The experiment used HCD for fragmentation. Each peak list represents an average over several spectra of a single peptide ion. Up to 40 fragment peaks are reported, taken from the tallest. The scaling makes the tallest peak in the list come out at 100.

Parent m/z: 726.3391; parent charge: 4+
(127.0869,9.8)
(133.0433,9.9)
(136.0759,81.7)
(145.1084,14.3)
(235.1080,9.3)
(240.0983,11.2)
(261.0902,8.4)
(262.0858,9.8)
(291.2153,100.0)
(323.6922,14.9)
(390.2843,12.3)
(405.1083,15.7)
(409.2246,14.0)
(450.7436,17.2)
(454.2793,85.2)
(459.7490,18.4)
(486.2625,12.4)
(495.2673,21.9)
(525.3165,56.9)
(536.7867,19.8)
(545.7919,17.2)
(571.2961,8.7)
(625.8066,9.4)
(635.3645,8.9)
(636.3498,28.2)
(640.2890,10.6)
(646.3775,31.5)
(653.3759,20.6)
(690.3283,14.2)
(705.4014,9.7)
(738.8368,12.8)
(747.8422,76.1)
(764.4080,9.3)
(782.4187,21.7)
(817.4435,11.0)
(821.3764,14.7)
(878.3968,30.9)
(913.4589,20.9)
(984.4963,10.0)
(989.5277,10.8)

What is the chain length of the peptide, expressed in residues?
21 amino acid residues.

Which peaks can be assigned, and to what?
291.2153	y1 +K(+144.10)
454.2793	y2 +Y
525.3165	y3 +A
653.3759	y4 +Q
782.4187	y5 +E
913.4589	y6 +M
984.4963	y7 +A
646.3775	b3 +(+144.10)-K(+144.10)ND
323.6922	b3²⁺
817.4435	b5 +GN
409.2246	b5²⁺
459.7490	b6²⁺ +T
989.5277	b7 +A
495.2673	b7²⁺
545.7919	b8²⁺ +T
625.8066	b9²⁺ +C(+57.02)
690.3283	b10²⁺ +E
747.8422	b11²⁺ +D
821.3764	b12²⁺ +F
878.3968	b13²⁺ +N
635.3645	y4-H2O
636.3498	y4-NH3
764.4080	y5-H2O
450.7436	b6-H2O²⁺
486.2625	b7-H2O²⁺
536.7867	b8-H2O²⁺
738.8368	b11-H2O²⁺
235.1080	int YA
261.0902	int ME
262.0858	int TC(+57.02)
405.1083	int C(+57.02)ED
133.0433	C(cam) immonium
136.0759	Y immonium
145.1084	intact tag

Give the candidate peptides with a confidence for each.
(+144.10)-K(+144.10)NDGNTATC(+57.02)EDFNYAMEQAYK(+144.10) (confident, 99%)

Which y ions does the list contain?
y1, y2, y3, y4, y5, y6 and y7.

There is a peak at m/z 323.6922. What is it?
m/z 323.6922 is assigned as b3²⁺, that is, the first 3 residues (KND), charge 2+.